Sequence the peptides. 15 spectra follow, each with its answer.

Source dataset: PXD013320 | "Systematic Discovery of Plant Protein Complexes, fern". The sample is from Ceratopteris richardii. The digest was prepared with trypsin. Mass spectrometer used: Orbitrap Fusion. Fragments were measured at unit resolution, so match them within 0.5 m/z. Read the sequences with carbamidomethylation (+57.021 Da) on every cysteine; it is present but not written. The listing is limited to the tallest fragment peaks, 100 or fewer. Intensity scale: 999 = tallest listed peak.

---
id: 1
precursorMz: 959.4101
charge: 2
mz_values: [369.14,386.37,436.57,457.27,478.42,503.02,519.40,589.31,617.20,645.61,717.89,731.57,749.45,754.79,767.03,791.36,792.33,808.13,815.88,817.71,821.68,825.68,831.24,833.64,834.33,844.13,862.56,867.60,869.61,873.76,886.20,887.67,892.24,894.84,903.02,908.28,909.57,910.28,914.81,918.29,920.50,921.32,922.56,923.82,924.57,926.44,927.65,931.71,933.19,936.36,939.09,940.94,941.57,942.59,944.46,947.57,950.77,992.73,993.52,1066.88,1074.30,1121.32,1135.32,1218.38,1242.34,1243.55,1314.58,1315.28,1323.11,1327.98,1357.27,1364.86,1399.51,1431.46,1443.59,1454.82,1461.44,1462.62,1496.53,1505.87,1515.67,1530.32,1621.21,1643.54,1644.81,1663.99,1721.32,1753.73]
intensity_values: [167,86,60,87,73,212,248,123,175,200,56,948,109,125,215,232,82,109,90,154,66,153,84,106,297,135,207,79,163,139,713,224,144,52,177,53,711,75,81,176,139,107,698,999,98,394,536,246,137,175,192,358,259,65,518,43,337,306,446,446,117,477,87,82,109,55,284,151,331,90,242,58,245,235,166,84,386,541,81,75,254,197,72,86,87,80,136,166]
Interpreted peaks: 731.57 -> y12++ | 1121.32 -> y9 | 926.44 -> b8 | 1461.44 -> y12 | 950.77 -> precursor-H2O++ | 992.73 -> y8 | 1515.67 -> y13-NH3 | 519.40 -> y4 | 1399.51 -> b12 | 767.03 -> y13++ | 369.14 -> b3-NH3 | 1443.59 -> y12-H2O | 1753.73 -> b15-H2O | 457.27 -> b4 | 386.37 -> b3 or y3-H2O | 1643.54 -> b14 | 1496.53 -> b13-H2O | 908.28 -> b8-H2O
Suggested sequence: QEQAPENEPM[+15.9949]TQDEQK
Confidence: 99%

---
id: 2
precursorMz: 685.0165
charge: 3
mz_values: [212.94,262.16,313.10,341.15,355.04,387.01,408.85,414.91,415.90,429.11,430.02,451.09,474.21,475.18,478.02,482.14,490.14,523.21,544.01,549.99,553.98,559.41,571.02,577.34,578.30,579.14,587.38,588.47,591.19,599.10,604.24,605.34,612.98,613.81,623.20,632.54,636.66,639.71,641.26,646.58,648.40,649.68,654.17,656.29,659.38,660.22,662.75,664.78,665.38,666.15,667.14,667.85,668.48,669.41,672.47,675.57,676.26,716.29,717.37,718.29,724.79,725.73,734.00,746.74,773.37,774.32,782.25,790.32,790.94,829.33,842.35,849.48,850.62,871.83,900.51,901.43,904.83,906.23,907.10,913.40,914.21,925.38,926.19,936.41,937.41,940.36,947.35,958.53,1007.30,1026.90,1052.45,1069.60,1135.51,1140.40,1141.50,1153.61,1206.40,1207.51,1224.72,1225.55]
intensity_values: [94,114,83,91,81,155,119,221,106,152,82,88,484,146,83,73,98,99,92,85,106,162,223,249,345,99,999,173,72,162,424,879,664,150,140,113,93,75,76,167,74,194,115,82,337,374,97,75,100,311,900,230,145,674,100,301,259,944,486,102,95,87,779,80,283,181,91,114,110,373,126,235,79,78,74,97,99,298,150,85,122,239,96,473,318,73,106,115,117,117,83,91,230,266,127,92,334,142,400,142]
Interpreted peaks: 587.38 -> y5 | 716.29 -> y6 | 734.00 -> b13++ | 669.41 -> b12++ | 612.98 -> b11++ | 717.37 -> y6 isotope | 474.21 -> y4 | 1224.72 -> b11 | 829.33 -> y7 | 906.23 -> y16++ | 577.34 -> b10++ | 849.48 -> y15++ | 588.47 -> y5 isotope | 475.18 -> y4 isotope | 1225.55 -> b11 isotope | 623.20 -> y11++ | 790.32 -> b14++ or b7-H2O | 1153.61 -> b10 | 900.51 -> y8
Suggested sequence: ELIDISHDTEAIEIPTEK
Confidence: 90%

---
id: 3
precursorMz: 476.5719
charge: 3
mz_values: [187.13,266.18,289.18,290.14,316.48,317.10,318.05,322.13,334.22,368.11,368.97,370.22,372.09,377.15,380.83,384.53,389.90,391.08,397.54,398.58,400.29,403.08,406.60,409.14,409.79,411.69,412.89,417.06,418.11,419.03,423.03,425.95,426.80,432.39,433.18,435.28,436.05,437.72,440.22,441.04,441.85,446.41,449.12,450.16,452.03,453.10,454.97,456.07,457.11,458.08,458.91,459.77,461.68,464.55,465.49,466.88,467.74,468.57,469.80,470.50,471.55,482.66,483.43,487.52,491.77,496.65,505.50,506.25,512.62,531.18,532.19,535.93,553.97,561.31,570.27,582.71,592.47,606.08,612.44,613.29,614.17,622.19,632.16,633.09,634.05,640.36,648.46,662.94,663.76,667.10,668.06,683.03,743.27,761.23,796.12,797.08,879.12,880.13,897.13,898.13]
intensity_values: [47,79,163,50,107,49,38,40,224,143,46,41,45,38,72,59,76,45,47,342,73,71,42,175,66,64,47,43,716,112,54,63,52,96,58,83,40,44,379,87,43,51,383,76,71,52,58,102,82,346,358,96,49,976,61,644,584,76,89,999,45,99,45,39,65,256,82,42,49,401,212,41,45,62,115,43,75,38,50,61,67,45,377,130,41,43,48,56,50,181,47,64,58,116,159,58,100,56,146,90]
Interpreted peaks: 470.50 -> precursor-H2O+++ | 418.11 -> y4 | 531.18 -> y5 | 449.12 -> b8++ | 440.22 -> b8-H2O++ | 632.16 -> y6 | 398.58 -> b7++ | 496.65 -> b9-H2O++ | 334.22 -> b6++ | 667.10 -> b6 | 796.12 -> b7 | 897.13 -> b8 | 633.09 -> y6 isotope | 761.23 -> y7 | 570.27 -> b10++ | 419.03 -> y4 isotope | 316.48 -> y6++ | 898.13 -> b8 isotope | 505.50 -> b9++ | 797.08 -> b7 isotope | 668.06 -> b6 isotope
Suggested sequence: LAHETDETIEAAK
Confidence: 99%

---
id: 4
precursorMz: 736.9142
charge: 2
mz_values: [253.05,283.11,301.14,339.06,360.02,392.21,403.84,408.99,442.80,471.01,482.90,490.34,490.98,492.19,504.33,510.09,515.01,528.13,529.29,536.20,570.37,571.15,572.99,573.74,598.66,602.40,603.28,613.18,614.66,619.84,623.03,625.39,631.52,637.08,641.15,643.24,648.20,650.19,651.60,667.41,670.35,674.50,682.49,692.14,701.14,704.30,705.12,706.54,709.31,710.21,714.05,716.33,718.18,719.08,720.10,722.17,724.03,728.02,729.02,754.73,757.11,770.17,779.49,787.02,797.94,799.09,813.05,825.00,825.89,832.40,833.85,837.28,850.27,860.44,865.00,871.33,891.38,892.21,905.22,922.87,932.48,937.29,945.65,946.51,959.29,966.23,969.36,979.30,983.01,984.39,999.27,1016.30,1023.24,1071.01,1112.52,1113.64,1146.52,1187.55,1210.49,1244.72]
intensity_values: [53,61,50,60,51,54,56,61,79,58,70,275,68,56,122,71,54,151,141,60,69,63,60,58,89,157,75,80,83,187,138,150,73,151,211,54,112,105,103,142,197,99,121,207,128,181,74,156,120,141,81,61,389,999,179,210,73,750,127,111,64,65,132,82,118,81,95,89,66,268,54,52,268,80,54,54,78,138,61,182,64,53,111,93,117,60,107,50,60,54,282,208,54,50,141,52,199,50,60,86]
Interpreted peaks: 728.02 -> precursor-H2O++ | 832.40 -> y7 | 641.15 -> b6 | 704.30 -> y6 | 528.13 -> b5 | 1112.52 -> b10 | 1244.72 -> y11 | 603.28 -> y5 | 705.12 -> y6 isotope | 510.09 -> b5-H2O | 1113.64 -> b10 isotope
Suggested sequence: DLVEAIQTLETLK
Confidence: 99%

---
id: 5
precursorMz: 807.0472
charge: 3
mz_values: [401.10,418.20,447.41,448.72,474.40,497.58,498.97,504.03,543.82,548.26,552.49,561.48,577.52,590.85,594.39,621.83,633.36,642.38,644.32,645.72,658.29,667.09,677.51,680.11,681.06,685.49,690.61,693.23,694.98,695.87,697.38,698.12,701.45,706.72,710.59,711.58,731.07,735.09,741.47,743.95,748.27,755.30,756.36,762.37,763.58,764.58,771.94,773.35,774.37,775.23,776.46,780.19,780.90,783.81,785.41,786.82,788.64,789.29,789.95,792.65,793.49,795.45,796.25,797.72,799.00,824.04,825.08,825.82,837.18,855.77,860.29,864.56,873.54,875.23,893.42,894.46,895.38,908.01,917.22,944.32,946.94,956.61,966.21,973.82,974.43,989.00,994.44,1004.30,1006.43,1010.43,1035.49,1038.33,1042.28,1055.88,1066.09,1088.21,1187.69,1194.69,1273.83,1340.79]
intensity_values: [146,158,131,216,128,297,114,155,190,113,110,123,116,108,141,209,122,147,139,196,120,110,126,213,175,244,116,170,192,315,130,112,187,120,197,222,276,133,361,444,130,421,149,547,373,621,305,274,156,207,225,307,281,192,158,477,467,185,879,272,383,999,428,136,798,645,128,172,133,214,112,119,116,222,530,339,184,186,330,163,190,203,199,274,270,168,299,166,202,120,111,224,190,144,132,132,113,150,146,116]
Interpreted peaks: 824.04 -> y17++ | 893.42 -> y8 | 755.30 -> b8-H2O or b17-H2O++ | 894.46 -> y8 isotope | 917.22 -> b10 or y19++ | 780.19 -> y16++ | 994.44 -> y9 | 773.35 -> b8 | 974.43 -> b11 | 694.98 -> y13++ | 774.37 -> b8 isotope | 644.32 -> b7 | 860.29 -> b9
Suggested sequence: ADTSVLGESGGGPPEATPGTSQFEK
Confidence: 99%

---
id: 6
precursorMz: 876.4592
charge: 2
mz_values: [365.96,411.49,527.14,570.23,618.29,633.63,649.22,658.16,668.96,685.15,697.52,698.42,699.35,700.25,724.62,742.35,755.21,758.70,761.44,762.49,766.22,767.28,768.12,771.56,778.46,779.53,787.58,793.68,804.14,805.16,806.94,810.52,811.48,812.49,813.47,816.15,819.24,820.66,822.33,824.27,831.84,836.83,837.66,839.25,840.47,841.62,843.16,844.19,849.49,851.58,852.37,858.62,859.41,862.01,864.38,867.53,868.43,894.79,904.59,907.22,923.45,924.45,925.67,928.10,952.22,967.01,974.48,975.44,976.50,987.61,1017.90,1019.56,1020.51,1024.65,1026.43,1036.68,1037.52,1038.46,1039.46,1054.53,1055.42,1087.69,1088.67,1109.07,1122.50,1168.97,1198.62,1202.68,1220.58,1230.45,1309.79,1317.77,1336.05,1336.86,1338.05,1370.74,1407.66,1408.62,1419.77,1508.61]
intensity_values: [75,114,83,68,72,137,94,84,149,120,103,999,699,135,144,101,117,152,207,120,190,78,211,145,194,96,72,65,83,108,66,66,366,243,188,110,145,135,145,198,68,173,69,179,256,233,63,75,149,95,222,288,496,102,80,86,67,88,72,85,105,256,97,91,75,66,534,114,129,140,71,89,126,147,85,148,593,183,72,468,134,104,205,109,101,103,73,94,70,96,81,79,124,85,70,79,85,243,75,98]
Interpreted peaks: 698.42 -> y6 | 1037.52 -> b9-NH3 | 974.48 -> y8 | 1054.53 -> b9 | 811.48 -> y7 | 924.45 -> b8-NH3 | 812.49 -> y7 isotope | 761.44 -> b7-NH3 | 778.46 -> b7 | 1038.46 -> b9-NH3 isotope | 1055.42 -> b9 isotope | 762.49 -> b7-NH3 isotope | 975.44 -> y8 isotope | 923.45 -> b8-H2O | 1087.69 -> y9 | 779.53 -> b7 isotope | 867.53 -> precursor-H2O++ | 1407.66 -> b12
Suggested sequence: AFFANNLYLPQQTPK
Confidence: 99%

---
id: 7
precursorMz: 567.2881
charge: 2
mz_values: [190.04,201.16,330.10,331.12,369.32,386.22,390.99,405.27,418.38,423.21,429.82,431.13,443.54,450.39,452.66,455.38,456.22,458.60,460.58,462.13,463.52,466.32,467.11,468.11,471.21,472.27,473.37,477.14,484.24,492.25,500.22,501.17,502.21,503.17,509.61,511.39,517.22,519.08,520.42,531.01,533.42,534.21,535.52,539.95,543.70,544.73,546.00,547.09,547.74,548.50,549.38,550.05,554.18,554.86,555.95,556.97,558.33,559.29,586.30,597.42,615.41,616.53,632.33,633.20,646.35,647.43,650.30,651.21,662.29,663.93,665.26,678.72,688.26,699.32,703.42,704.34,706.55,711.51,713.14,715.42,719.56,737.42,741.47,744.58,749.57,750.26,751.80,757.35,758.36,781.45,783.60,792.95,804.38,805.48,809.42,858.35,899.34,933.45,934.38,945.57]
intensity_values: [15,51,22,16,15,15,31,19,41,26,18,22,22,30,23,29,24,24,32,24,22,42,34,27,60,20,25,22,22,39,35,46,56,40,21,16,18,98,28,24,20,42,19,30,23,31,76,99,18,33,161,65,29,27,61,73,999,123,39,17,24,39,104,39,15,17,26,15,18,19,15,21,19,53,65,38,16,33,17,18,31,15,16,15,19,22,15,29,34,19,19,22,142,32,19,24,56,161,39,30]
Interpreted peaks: 558.33 -> precursor-H2O++ | 933.45 -> y8 | 804.38 -> y7 | 632.33 -> y5 | 519.08 -> y4 | 703.42 -> y6 | 201.16 -> b2 | 934.38 -> y8 isotope | 633.20 -> y5 isotope | 704.34 -> y6 isotope | 805.48 -> y7 isotope | 615.41 -> b6 | 858.35 -> b8 | 330.10 -> b3 | 431.13 -> b4 | 484.24 -> b5-H2O
Suggested sequence: SLETALENEK
Confidence: 99%

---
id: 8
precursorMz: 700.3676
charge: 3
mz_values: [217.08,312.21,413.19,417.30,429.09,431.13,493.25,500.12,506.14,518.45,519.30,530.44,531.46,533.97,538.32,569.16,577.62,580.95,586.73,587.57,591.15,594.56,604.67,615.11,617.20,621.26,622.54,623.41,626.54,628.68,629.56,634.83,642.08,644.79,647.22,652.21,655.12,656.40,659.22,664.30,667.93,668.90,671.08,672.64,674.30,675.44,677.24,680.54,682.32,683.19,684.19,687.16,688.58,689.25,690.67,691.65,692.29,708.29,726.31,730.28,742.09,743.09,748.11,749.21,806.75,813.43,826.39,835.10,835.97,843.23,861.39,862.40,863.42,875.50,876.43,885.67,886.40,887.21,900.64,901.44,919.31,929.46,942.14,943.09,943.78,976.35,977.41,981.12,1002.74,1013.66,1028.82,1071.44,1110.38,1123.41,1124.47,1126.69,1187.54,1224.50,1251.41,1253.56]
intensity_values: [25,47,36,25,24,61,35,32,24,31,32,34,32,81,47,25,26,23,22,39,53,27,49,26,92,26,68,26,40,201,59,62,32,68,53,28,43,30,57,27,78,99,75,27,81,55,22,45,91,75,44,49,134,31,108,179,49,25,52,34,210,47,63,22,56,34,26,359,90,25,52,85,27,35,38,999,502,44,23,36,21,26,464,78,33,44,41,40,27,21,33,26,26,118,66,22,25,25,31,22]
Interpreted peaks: 885.67 -> y16++ | 942.14 -> y17++ | 835.10 -> y15++ | 742.09 -> y13++ | 628.68 -> y17+++ | 691.65 -> y12++ | 617.20 -> b6 | 682.32 -> y12-H2O++ | 533.97 -> y9++ | 431.13 -> b4 | 530.44 -> y4 | 217.08 -> b2 | 417.30 -> y3
Suggested sequence: DTITGETLSDPDKPVILER
Confidence: 99%

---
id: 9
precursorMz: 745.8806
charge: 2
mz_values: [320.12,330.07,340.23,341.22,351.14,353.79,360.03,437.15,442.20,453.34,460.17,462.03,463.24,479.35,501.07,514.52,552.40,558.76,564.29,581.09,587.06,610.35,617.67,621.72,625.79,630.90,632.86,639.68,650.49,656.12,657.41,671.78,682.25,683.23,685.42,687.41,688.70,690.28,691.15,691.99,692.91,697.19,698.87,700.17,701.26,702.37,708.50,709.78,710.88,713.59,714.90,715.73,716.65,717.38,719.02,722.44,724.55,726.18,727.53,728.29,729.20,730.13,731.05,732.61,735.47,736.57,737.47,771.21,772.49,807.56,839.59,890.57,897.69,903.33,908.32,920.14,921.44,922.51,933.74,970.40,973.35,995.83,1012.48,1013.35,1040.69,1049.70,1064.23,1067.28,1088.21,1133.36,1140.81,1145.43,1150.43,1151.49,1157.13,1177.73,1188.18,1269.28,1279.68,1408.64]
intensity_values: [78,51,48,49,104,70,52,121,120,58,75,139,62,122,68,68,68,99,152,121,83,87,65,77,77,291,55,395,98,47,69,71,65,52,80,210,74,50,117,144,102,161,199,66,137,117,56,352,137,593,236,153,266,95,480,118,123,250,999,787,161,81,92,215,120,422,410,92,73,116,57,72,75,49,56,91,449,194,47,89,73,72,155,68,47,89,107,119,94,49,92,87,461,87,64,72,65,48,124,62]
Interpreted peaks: 1150.43 -> y10 | 921.44 -> y8 | 736.57 -> precursor-H2O++ | 639.68 -> y11++ | 922.51 -> y8 isotope | 1012.48 -> b9 | 479.35 -> y4 | 442.20 -> b4 | 691.15 -> y6 | 351.14 -> y3 | 1049.70 -> y9 | 1151.49 -> y10 isotope | 685.42 -> b6 | 657.41 -> a6 | 552.40 -> b5-H2O | 1013.35 -> b9 isotope | 341.22 -> b3 | 903.33 -> y8-H2O
Suggested sequence: VLQTQDDLVQGM[+15.9949]K
Confidence: 99%

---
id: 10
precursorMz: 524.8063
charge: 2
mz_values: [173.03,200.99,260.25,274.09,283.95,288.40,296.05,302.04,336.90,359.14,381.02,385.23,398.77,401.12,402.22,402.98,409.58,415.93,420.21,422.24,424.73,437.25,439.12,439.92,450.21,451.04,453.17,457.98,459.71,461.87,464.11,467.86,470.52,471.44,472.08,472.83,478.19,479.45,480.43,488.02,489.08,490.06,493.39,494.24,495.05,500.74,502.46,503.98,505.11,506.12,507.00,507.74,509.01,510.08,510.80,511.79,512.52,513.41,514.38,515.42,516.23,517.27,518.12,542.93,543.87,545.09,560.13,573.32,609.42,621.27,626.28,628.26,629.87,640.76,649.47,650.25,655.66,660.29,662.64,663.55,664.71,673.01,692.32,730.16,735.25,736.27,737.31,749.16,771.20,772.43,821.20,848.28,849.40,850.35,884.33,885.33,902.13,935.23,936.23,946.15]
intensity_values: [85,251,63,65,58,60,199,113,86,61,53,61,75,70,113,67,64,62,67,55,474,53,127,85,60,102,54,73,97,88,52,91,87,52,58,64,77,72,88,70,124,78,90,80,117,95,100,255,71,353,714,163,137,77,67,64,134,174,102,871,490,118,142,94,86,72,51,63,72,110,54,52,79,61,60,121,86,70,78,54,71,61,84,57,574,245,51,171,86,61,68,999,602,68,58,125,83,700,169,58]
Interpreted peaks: 848.28 -> y7 | 515.42 -> precursor-H2O++ | 935.23 -> y8 | 849.40 -> y7 isotope | 735.25 -> y6 | 424.73 -> y7++ | 506.12 -> y4 | 200.99 -> b2 | 736.27 -> y6 isotope | 296.05 -> b3-H2O | 936.23 -> y8 isotope | 885.33 -> b8-NH3 | 621.27 -> y5 | 771.20 -> b7-H2O | 173.03 -> a2 | 359.14 -> y3 | 884.33 -> b8-H2O
Suggested sequence: ISINDFVLK
Confidence: 99%

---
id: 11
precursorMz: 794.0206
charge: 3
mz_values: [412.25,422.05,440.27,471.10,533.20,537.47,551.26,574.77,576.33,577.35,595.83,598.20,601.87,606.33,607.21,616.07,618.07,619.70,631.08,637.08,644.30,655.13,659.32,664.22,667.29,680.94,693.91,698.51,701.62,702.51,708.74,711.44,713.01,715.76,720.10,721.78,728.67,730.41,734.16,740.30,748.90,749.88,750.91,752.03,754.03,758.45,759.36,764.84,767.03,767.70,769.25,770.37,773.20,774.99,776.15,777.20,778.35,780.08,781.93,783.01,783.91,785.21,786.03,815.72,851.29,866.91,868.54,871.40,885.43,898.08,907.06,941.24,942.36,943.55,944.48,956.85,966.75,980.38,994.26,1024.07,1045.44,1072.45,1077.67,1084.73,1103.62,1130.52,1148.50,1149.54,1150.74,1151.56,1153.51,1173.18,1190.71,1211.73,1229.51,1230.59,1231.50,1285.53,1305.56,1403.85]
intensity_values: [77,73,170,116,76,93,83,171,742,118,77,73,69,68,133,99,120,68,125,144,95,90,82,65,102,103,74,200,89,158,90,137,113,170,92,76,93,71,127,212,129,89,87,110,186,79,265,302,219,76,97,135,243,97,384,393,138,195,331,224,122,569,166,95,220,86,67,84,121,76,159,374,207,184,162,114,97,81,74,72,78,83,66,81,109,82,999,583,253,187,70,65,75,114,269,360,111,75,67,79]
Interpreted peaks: 576.33 -> y10++ | 785.21 -> y6 | 941.24 -> y8 | 1229.51 -> b12 | 942.36 -> y8 isotope | 786.03 -> y6 isotope | 748.90 -> b15++ | 1103.62 -> b21++ | 551.26 -> y4 | 533.20 -> y4-H2O | 898.08 -> y17-H2O++ | 606.33 -> b12-H2O++
Suggested sequence: DMALHGGNFQGTPIGVSM[+15.9949]DNM[+15.9949]R
Confidence: 99%

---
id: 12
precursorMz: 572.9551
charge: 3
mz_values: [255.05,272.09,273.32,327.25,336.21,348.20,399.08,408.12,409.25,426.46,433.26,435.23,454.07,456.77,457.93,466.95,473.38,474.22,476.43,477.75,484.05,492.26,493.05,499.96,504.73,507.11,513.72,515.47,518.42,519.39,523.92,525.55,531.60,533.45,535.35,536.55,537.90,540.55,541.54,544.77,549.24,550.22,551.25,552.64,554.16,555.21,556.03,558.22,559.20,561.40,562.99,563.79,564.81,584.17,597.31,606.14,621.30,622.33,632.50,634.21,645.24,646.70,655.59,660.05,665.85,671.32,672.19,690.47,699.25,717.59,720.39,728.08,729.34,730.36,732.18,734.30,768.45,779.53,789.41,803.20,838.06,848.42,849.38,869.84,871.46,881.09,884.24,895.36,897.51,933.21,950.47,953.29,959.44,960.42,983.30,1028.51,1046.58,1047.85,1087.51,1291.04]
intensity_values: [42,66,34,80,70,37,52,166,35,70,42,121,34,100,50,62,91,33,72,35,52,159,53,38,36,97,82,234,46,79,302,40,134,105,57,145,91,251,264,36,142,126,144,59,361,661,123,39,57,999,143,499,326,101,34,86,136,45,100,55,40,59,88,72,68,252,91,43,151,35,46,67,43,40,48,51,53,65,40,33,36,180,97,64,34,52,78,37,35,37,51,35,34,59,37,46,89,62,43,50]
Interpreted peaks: 523.92 -> y10++ | 671.32 -> b6 | 848.42 -> y8 | 408.12 -> y4 | 492.26 -> b9++ | 699.25 -> b13++ | 549.24 -> b10++ | 621.30 -> y6 | 435.23 -> b8++ | 584.17 -> b5 | 849.38 -> y8 isotope | 672.19 -> b6 isotope | 1046.58 -> y10 | 655.59 -> b12++ | 606.14 -> b11++ | 768.45 -> b7 | 734.30 -> y7 | 409.25 -> y4 isotope
Suggested sequence: RPDSQSPTNLNVSSSK
Confidence: 99%

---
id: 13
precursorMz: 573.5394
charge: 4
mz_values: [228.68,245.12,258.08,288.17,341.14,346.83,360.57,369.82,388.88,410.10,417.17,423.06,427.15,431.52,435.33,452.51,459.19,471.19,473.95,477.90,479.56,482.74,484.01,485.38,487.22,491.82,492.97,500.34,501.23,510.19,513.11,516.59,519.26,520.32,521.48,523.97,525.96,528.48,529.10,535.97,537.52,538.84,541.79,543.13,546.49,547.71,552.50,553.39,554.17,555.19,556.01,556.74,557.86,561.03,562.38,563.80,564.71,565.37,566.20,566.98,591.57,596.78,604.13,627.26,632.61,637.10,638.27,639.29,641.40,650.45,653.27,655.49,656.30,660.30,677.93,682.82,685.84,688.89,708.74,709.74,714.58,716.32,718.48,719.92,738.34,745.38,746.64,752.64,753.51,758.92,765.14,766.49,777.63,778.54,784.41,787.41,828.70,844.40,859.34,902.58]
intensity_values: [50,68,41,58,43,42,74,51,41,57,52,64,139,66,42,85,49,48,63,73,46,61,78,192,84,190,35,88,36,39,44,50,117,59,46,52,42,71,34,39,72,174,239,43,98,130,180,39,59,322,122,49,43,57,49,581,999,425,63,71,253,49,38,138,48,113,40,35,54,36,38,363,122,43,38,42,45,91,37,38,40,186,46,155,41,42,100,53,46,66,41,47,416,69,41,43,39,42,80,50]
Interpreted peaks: 777.63 -> y14++ | 655.49 -> y12++ | 591.57 -> y10++ | 541.79 -> y9++ | 485.38 -> y8++ | 491.82 -> b9++ | 552.50 -> y15+++ | 719.92 -> y13++ | 427.15 -> b8++ or y3-NH3 | 627.26 -> y11++ | 637.10 -> b6 | 738.34 -> b7 | 638.27 -> b6 isotope
Suggested sequence: QHNADATDEGAVIVEEAPLRR
Confidence: 99%

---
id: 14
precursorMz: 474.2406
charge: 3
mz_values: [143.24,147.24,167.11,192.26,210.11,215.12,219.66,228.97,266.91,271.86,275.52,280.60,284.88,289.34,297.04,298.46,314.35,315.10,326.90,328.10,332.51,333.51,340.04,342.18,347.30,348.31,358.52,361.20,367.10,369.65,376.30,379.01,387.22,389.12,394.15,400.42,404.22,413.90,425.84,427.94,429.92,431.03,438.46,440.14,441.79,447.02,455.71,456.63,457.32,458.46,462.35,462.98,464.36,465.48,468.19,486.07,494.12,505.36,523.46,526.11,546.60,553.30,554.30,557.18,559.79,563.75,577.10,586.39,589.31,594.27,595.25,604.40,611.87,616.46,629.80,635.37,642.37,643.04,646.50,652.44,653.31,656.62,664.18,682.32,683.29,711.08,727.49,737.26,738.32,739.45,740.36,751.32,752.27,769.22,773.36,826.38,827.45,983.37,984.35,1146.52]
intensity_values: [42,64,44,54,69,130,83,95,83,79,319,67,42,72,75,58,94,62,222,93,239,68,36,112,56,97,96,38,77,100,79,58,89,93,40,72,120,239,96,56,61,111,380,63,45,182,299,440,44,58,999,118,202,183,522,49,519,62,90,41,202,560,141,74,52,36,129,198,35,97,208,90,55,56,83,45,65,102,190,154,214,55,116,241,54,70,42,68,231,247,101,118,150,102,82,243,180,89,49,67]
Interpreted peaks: 553.30 -> y4 | 468.19 -> precursor-H2O+++ | 494.12 -> b4 | 438.46 -> y3 | 275.52 -> y2 | 739.45 -> y6 | 826.38 -> y7 | 682.32 -> b6 | 413.90 -> y7++ | 326.90 -> y5++ | 595.25 -> b5 | 464.36 -> y8++ | 652.44 -> y5 | 554.30 -> y4 isotope | 751.32 -> b7-H2O | 769.22 -> b7 | 740.36 -> y6 isotope | 425.84 -> b8-H2O++ or b11+++ | 983.37 -> b9 | 219.66 -> y3++ | 1146.52 -> b10 | 642.37 -> y11++ | 147.24 -> y1 | 683.29 -> b6 isotope | 984.35 -> b9 isotope | 635.37 -> y5-NH3
Suggested sequence: HINETSSVDYKK
Confidence: 99%

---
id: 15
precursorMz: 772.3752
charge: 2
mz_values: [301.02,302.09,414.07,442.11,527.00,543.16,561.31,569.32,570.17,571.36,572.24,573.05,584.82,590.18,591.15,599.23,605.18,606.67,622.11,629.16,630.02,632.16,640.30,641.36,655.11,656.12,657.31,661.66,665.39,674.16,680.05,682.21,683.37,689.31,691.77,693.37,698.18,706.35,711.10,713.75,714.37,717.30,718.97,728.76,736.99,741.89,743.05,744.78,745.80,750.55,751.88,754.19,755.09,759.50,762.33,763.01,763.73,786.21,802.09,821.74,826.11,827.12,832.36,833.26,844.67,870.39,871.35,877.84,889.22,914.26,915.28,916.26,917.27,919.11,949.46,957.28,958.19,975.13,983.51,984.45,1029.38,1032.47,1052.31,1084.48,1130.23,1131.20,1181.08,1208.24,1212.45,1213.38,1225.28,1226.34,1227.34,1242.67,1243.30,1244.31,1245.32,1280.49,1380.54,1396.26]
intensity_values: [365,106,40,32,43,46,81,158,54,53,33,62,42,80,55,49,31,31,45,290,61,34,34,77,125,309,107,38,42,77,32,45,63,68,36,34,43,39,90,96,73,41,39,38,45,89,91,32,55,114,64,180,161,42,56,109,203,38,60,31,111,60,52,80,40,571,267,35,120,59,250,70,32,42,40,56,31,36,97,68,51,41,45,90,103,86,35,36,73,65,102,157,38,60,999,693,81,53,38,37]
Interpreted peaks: 1243.30 -> b10 | 1244.31 -> b10 isotope | 301.02 -> y3 | 629.16 -> y6 | 915.28 -> b7 | 1226.34 -> b10-NH3 | 655.11 -> b5 | 889.22 -> y8 | 1130.23 -> b9 | 1131.20 -> b9 isotope | 916.26 -> b7 isotope | 630.02 -> y6 isotope | 1029.38 -> b8 | 1052.31 -> y9 | 414.07 -> y4 | 1227.34 -> b10-NH3 isotope
Suggested sequence: QFSEYFINTLPAN
Confidence: 95%